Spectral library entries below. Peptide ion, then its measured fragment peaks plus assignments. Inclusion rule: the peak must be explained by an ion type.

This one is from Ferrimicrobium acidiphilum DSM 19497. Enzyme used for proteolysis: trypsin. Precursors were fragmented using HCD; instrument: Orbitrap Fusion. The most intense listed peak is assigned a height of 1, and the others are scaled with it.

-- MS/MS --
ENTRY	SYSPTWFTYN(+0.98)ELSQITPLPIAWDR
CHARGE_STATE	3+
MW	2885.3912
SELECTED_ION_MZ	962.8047
No.,m/e,int,assignment
1,175.119,0.03,y1
2,183.149,0.04,internal PL-CO
3,211.145,0.03,internal PL
4,216.099,0.03,internal SQ
5,223.108,0.06,a2
6,251.103,0.05,b2
7,338.136,0.05,b3
8,379.204,0.06,y6²⁺
9,476.226,0.03,y3
10,484.273,0.04,y8²⁺
11,534.798,0.07,y9²⁺
12,547.265,0.05,y4
13,704.307,0.08,b6-H2O
14,722.319,0.09,b6
15,757.403,0.34,y6
16,851.377,0.06,b7-H2O
17,869.387,0.06,b7
18,952.427,0.03,b8-H2O
19,967.539,1.00,y8
20,1068.588,0.61,y9
21,1181.669,0.16,y10
22,1359.556,0.02,b11-H2O
23,1377.568,0.06,b11
24,1396.762,0.06,y12
25,1688.729,0.03,b14-NH3
26,1705.739,0.04,b14
Confidence: 95%